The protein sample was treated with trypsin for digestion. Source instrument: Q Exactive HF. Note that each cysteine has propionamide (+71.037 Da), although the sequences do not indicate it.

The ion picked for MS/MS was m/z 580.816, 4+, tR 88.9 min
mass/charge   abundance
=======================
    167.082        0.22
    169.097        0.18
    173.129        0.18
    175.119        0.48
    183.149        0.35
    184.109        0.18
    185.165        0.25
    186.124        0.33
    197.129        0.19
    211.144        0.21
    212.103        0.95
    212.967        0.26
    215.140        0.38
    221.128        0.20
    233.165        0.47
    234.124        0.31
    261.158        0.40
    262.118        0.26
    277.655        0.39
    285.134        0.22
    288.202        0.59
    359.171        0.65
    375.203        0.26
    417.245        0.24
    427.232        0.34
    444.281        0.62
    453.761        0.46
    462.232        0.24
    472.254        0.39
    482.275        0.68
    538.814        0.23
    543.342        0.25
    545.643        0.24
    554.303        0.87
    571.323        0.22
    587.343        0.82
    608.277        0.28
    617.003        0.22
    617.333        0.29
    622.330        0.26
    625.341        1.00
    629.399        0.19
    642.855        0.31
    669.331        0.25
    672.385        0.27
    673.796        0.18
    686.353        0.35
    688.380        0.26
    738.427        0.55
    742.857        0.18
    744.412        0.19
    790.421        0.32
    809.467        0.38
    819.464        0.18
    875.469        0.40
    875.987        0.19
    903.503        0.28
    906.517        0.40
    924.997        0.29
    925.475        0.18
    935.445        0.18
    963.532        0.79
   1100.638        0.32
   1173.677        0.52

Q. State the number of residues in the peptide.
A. Peptide length = 21 residues.

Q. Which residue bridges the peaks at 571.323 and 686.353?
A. The difference is 115.030, which corresponds to aspartate (D), residue mass 115.027.

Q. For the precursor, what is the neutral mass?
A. 2319.235 Da [(m/z − 1.00728) × 4].

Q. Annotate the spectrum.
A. y1 175.119; y2 288.202; y3 417.245; y4 554.303; y4^2 277.655; y5 625.341; y6 738.427; y7 809.467; y8 906.517; y8^2 453.761; y9 963.532; y9^2 482.275; y10^2 538.814; y11 1173.677; y11^2 587.343; y14^2 744.412; y15^3 545.643; y16^2 875.469; y17^2 924.997; y17^3 617.003; b2 212.103; b3 359.171; b4 472.254; b5 571.323; b6 686.353; y12-18^2 642.855; b6-17 669.331; a2 184.109; PA internal 169.097; PL-28 internal 183.149; GK internal 186.124; PL internal 211.144; FL-28 internal 233.165; NF-28 internal 234.124; FL internal 261.158; NF internal 262.118; NFL internal 375.203; FGKE internal 462.232; y17^3 13C 617.333

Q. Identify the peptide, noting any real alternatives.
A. PNFLVDFGKEPLGPALAHELR (0.99)

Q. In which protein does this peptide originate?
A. Methanethiol oxidase (SELENBP1, Q2KJ32), residues 440 to 460.

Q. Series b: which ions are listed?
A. b2, b3, b4, b5 and b6.

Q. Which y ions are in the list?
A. y1, y2, y3, y4, y5, y6, y7, y8, y9, y10, y11, y14, y15, y16 and y17.